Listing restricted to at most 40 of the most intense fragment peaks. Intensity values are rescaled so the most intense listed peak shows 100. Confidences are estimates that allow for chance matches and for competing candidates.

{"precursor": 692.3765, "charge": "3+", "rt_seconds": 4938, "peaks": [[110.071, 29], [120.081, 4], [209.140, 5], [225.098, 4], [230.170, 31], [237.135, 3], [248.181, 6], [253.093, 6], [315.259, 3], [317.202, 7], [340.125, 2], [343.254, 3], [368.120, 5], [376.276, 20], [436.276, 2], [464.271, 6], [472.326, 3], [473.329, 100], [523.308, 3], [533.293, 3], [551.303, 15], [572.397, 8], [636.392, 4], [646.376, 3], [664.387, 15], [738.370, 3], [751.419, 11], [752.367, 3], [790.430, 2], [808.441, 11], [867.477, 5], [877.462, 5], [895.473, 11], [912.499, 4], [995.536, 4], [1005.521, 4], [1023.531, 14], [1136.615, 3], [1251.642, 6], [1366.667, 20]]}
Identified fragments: 376.276 = y1, 473.329 = y2, 572.397 = y3, 317.202 = b1, 464.271 = b2, 551.303 = b3, 664.387 = b4, 751.419 = b5, 808.441 = b6, 895.473 = b7, 1023.531 = b8, 1136.615 = b9, 1251.642 = b10, 1366.667 = b11, 752.367 = b12^2, 533.293 = b3-18, 646.376 = b4-18, 790.430 = b6-18, 877.462 = b7-18, 1005.521 = b8-18, 436.276 = a2, 523.308 = a3, 636.392 = a4, 867.477 = a7, 995.536 = a8, 209.140 = int. HV-28, 225.098 = int. DH-28, 237.135 = int. HV, 253.093 = int. DH, 368.120 = int. DDH, 110.071 = imm. H, 120.081 = imm. F, 230.170 = whole tag
Best match: (+229.16)-SFSLSGSQIDDHVPK(+229.16)
Conf.: high
Formula: C86[13C]8H149N21[15N]2O29
Theoretical neutral mass: 2074.1101 Da
Precursor error: -1.2 ppm
Explained intensity: 94%
Bond coverage: 14 of 14
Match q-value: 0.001
Protein match: Dihydropyrimidinase-related protein 5 (Dpysl5, Q9EQF6)
Protein positions: 532-546
Protein's organism: Mus musculus
Observed mass: 2074.108 Da
Residues whose order the peaks leave open: none

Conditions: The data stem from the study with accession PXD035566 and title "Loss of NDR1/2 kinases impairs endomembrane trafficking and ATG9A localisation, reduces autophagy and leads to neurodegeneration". The sample originates from Mus musculus. Experimental condition: strain: C57BL/6J background; material: hippocampus; time: postnatal day 20; extract: total proteome (phospho-enrichment flow-through), high-pH reversed-phase fraction; tmt mix: 5 control and 5 Ndr1/2 double knockout hippocampi; fraction: high-pH fraction 4. For digestion, trypsin was used. These are HCD spectra acquired on Orbitrap Eclipse.